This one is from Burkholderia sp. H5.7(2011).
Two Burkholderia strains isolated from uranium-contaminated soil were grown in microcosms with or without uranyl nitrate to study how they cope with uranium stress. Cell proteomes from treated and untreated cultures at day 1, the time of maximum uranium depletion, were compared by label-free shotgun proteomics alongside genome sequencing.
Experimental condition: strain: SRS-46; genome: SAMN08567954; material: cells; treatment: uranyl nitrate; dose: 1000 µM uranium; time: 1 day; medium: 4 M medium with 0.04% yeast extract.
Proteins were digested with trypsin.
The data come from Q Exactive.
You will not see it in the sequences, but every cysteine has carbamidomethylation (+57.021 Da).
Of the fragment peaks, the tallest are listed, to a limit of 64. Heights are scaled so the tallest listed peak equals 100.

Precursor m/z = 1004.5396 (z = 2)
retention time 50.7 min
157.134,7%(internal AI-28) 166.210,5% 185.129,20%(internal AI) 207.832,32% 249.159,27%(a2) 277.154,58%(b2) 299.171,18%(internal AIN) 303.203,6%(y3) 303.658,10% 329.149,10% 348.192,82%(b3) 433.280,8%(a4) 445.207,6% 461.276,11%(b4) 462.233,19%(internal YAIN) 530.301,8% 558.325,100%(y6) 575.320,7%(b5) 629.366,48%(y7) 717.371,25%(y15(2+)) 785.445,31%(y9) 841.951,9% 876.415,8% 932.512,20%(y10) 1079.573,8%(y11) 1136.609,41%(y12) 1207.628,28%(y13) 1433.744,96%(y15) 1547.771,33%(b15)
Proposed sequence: LYAINPEAGFFGVAPGTGVK
Match confidence: 0.90
Theoretical neutral mass: 2007.0466 Da
Intensity explained: 89%
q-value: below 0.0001